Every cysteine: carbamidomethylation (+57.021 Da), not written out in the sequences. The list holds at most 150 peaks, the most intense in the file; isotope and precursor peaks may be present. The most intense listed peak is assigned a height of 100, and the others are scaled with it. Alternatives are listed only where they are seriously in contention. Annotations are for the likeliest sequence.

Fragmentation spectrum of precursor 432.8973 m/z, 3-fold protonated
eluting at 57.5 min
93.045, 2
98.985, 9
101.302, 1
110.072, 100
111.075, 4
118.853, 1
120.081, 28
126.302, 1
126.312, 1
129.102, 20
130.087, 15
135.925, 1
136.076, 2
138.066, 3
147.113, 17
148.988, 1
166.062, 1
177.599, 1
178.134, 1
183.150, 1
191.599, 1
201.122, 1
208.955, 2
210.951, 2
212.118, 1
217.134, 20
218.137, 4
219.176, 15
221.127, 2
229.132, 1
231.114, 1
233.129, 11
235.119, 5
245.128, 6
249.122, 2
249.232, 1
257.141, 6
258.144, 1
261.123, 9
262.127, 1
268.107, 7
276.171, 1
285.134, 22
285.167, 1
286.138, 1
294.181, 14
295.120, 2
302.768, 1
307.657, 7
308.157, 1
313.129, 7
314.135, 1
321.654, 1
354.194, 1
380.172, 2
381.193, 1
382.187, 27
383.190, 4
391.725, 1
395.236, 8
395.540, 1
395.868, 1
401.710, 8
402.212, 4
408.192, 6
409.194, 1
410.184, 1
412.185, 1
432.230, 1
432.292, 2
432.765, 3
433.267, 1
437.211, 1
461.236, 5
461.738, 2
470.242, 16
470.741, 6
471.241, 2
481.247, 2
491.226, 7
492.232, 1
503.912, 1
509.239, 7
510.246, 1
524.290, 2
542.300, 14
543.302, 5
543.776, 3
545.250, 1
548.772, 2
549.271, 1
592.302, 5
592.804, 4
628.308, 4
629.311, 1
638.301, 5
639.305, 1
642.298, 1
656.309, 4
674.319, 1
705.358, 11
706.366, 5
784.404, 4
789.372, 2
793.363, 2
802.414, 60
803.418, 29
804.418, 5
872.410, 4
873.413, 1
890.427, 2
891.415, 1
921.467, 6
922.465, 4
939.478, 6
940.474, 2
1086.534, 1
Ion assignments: immonium H = 110.07, y6 = 802.41, y6 iso1 = 803.42, immonium F = 120.08, PFH internal = 382.19, FH internal = 285.13, PF-CO internal = 217.13, y1-H2O = 129.10, y1 = 147.11, y7++ = 470.24, y1-NH3 = 130.09, y4 = 542.30, y2 = 294.18, y5 = 705.36, PY-CO internal = 233.13, PY internal = 261.12, y6++ = 401.71, y3 = 395.24, PYFT internal = 509.24, y7++ iso1 = 470.74, FH-CO internal = 257.14, y7-H2O = 921.47, PF internal = 245.13, PYF internal = 408.19, y7 = 939.48, y7-H2O++ = 461.24, y6 iso2 = 804.42, y5 iso1 = 706.37, y4 iso1 = 543.30, HP internal = 235.12, y9++ = 592.30, immonium H iso1 = 111.08, y6-H2O = 784.40, PF-CO internal iso1 = 218.14, PFH internal iso1 = 383.19, PYFTF internal = 656.31, y9++ iso1 = 592.80, y7-H2O iso1 = 922.47, y6++ iso1 = 402.21, y8++ = 543.78, FT-CO internal = 221.13, PFHPYF internal = 789.37, immonium Y = 136.08, y7-H2O++ iso1 = 461.74, y7 iso1 = 940.47, y4-H2O = 524.29, y7++ iso2 = 471.24, FT internal = 249.12, y8 = 1086.53, PY internal iso1 = 262.13, FH internal iso1 = 286.14, a2 = 183.15, y2-H2O = 276.17, FHPY internal = 545.25, YFT internal = 412.19, FT-H2O internal = 231.11, FH-CO internal iso1 = 258.14, PYF internal iso1 = 409.19, PYFT internal iso1 = 510.25
Suggested sequence: IPFHPYFTFK
Confidence: almost certain, 99%
Calculated mass: 1295.6703 Da | Precursor mass error: -0.2 ppm | Intensity explained: 82% | Backbone bonds with an ion: 9 of 9 | Measured neutral mass: 1295.670 Da

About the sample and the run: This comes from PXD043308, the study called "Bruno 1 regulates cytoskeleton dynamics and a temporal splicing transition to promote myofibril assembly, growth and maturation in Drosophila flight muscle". Source organism: Drosophila melanogaster. The sample: material: flight muscle. Peptides were produced with trypsin as the protease. Recorded with HCD fragmentation (instrument: Q Exactive HF).